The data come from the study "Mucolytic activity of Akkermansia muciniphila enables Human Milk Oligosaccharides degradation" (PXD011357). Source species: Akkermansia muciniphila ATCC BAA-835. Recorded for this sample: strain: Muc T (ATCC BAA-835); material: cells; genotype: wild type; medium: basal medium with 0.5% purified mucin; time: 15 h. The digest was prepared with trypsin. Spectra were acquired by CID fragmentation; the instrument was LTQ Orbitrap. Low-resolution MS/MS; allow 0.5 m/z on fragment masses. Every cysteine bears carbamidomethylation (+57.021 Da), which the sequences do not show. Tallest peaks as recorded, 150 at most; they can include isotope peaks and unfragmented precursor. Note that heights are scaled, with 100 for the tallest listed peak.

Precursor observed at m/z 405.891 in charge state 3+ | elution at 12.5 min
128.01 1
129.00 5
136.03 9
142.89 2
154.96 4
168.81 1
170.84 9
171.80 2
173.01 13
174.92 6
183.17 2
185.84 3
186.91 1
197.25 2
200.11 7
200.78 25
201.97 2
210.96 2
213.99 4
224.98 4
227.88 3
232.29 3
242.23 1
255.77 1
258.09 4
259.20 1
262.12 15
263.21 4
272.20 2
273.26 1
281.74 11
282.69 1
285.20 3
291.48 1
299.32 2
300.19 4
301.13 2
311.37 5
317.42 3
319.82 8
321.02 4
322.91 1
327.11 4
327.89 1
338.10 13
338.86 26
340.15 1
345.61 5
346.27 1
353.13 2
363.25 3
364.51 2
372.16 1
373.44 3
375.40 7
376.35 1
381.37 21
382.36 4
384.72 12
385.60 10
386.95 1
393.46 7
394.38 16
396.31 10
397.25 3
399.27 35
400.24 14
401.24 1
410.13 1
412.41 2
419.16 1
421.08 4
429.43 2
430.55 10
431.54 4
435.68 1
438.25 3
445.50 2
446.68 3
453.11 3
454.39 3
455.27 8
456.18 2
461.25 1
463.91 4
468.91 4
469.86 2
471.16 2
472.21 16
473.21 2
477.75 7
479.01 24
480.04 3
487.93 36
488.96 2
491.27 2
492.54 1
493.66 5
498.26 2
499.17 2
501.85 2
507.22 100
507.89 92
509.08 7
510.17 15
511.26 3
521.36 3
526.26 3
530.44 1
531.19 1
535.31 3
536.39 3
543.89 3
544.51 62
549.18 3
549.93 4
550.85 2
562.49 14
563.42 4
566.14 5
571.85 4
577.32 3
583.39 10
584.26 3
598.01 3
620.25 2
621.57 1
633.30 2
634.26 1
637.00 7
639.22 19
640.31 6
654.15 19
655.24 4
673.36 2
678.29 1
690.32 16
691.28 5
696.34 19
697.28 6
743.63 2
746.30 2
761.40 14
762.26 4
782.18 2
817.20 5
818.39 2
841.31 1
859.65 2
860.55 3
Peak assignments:
- y2 +SR, 262.12
- y3 +H, 399.27
- y5 +AY, 633.30
- y6 +G, 690.32
- y7 +A, 761.40
- y7(2+), 381.37
- y8(2+) +V, 430.55
- y9(2+) +N, 487.93
- y10(2+) +L, 544.51
- b4, 455.27
- b5 +A, 526.26
- b6 +G, 583.39
- y4(2+) or y8-H2O(3+), 281.74
- Imm-Y, 136.03
- b4 isotope, 456.18
- b6 isotope, 584.26
- y6 isotope, 691.28
- y7 isotope, 762.26
Matches:
- KLNVAGAYHSR	almost certain
Elemental formula: C53H86N18O15; Intensity explained: 25%; Backbone bonds with an ion: 8 of 10; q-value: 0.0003; Source protein: Malonyl CoA-acyl carrier protein transacylase (Amuc_1507, B2UL55); Position in protein: 189-199; Taxon: Akkermansia muciniphila; Order not fixed by the main ion series: A7-Y8, S10-R11